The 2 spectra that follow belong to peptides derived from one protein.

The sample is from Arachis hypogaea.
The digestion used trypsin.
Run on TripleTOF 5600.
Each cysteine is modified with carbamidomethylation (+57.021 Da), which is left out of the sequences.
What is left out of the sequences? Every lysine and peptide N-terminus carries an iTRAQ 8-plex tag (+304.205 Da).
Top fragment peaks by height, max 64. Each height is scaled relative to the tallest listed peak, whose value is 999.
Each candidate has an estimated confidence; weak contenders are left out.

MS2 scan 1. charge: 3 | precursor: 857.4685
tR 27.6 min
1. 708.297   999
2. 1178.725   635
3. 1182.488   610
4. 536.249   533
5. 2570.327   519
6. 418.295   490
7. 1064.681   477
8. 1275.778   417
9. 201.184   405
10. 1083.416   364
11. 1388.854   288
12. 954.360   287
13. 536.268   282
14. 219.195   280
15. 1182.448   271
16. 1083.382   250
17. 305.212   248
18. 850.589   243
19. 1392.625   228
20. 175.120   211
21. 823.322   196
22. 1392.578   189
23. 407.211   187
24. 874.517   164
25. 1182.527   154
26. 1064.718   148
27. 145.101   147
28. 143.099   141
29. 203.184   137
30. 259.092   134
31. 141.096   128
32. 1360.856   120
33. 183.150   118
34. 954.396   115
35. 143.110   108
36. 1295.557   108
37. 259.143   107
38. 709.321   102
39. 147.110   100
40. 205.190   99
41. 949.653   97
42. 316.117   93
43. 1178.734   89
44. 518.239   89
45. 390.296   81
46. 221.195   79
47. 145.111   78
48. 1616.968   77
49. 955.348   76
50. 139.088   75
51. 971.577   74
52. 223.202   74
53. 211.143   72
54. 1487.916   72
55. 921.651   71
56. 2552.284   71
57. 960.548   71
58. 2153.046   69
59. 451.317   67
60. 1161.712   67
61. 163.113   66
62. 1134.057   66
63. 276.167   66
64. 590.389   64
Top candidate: IKVDNPIVEMDGDEMTR, probability 0.99
Marked peaks: 175.120 y1; 183.150 int(PI-CO); 211.143 int(PI); 259.143 y2-NH3; 276.167 y2; 305.212 intact tag; 390.296 a1; 407.211 y3; 418.295 b1; 518.239 y4-H2O; 536.249 y4; 708.297 y6; 823.322 y7; 850.589 b2; 874.517 b10²⁺; 949.653 b3; 954.360 y8; 960.548 b12²⁺; 1064.681 b4; 1083.416 y9; 1161.712 b5-NH3; 1178.734 b5; 1182.488 y10; 1275.778 b6; 1295.557 y11; 1388.854 b7; 1392.625 y12; 1487.916 b8; 1616.968 b9; 2153.046 y16; 2570.327 parent

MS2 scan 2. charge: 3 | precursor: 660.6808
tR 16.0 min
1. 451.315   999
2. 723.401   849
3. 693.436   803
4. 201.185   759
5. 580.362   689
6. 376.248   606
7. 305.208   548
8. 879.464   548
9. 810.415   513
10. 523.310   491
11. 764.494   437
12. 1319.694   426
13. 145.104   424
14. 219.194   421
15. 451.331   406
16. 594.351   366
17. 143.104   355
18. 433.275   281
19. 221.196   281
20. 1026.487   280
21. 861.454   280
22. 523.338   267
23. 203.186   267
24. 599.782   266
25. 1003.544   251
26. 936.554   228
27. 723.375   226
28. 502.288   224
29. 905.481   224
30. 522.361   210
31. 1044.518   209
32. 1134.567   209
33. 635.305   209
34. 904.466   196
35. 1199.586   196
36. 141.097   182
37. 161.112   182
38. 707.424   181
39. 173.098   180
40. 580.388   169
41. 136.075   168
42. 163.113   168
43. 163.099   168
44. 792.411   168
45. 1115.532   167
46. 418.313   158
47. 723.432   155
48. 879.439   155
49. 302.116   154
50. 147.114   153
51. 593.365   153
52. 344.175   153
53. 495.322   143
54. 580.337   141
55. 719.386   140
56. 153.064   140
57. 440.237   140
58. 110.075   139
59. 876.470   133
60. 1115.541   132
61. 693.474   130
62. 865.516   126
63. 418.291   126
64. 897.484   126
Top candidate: AFAESSM(ox)ATALEK, probability 0.99
Marked peaks: 305.208 intact tag; 376.248 b1; 433.275 y5²⁺; 451.315 y1; 495.322 a2; 523.310 b2; 580.362 y2; 594.351 b3; 693.436 y3; 723.401 b4; 764.494 y4; 792.411 b5-H2O; 810.415 b5; 865.516 y5; 879.464 b6-H2O; 936.554 y6; 1026.487 b7-H2O; 1044.518 b7; 1115.532 b8

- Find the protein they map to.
  Isocitrate dehydrogenase [NADP] (Ahy_A07g032256, A0A444YCA5).

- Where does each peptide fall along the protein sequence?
  IKVDNPIVEMDGDEMTR (6-22), AFAESSMATALEK (192-204).

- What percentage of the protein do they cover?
  A total of 30 of 411 residues (7%).